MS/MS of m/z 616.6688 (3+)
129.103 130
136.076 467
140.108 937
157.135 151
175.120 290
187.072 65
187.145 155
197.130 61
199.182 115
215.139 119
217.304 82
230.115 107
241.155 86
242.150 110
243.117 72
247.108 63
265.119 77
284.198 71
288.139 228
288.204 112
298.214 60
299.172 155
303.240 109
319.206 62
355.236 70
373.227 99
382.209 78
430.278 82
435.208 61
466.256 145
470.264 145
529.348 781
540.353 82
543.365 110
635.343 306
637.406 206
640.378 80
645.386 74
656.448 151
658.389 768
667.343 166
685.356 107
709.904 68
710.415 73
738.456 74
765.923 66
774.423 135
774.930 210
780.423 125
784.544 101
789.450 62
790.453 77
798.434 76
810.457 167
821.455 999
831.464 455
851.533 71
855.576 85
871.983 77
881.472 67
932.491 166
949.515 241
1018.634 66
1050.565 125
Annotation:
ion	m/z
y1 +R	175.120
y2 +L	288.204
y4 +GK(+56.03)	529.348
y5 +E	658.389
y6 +Y	821.455
y7 +Q	949.515
y8 +T	1050.565
y14(2+)	831.464
b2 +AD	187.072
b4 +VK(+56.03)	470.264
b7 +GGT	685.356
b8 +L	798.434
y5-H2O	640.378
y7-NH3	932.491
y7-H2O(2+)	466.256
b7-H2O	667.343
b8-H2O	780.423
b9-H2O	881.472
internal-TL-CO	187.145
internal-TL-H2O	197.130
internal-TL	215.139
internal-TQ	230.115
internal-K(+56.03)G	242.150
internal-VK(+56.03)	284.198
internal-K(+56.03)L	298.214
internal-K(+56.03)GG	299.172
internal-GK(+56.03)L	355.236
imm(Y)	136.076
Candidate: ADVK(+56.03)GGTLTQYEGK(+56.03)LR
Match probability: 85%
Mods: propionylation on K4 and propionylation on K14 | Chemical formula: C81H134N22O27 | Precursor error: +3.1 ppm | Share of listed intensity explained: 57% | Bond coverage: 10 of 15 | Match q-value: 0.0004 | Protein: UTP--glucose-1-phosphate uridylyltransferase (UGP2, Q16851) | Position in protein: 288-303 | Protein's organism: Homo sapiens | Precursor neutral mass: 1846.985 Da | Order taken from the database: A1-D2, V3-K4, G5-T7, G13-K14

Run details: Sample source (organism): Homo sapiens. Sample conditions: strain: U2OS; material: cells (histone gel bands from total extract). Digested with trypsin. Peptides were fragmented with HCD and the spectra were recorded on Q Exactive HF.